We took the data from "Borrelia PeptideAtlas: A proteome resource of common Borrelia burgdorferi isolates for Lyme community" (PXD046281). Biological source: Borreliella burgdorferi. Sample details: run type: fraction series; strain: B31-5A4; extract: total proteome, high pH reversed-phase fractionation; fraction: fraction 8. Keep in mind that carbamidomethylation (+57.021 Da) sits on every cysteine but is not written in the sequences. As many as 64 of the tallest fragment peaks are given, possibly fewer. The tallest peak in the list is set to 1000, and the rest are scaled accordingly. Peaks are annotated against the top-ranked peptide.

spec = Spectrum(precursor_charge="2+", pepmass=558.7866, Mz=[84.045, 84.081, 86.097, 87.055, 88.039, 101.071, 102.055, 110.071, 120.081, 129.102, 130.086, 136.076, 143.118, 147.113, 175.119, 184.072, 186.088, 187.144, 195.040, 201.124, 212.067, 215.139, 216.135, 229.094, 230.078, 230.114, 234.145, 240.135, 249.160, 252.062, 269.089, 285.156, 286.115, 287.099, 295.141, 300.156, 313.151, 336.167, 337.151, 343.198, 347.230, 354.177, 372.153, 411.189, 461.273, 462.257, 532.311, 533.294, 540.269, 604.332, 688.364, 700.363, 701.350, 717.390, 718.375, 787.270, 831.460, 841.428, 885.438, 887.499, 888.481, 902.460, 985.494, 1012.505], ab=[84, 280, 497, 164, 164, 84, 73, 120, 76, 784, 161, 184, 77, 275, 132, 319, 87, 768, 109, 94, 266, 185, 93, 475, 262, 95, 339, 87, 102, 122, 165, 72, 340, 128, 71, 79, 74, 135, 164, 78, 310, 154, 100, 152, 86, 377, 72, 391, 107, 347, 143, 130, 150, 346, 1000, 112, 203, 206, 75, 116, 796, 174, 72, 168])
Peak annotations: 147.113 y1 +K, 234.145 y2 +S, 347.230 y3 +L, 462.257 y4 +N[Deamidated], 533.294 y5 +A, 604.332 y6 +A, 718.375 y7 +N, 831.460 y8 +I, 888.481 y9 +G, 229.094 b2 +NN, 286.115 b3 +G, 129.102 y1-H2O, 130.086 y1-NH3, 216.135 y2-H2O, 700.363 y7-H2O, 701.350 y7-NH3, 985.494 y10-NH3, 212.067 b2-NH3, 269.089 b3-NH3, 87.055 a1, 186.088 internal NA, 201.124 internal LS, 285.156 internal NGI, 300.156 internal AN[Deamidated]L, 372.153 internal NAAN[Deamidated], 84.081 immonium K-NH3, 86.097 immonium L/I
Possible sequences: {"NNGINAAN[Deamidated]LSK": "high, 95%"}
Modifications: deamidation on N8 | Intensity explained: 59% | Cleavages seen: 9 of 10 | Observed mass: 1115.559 Da | Order taken from the database: none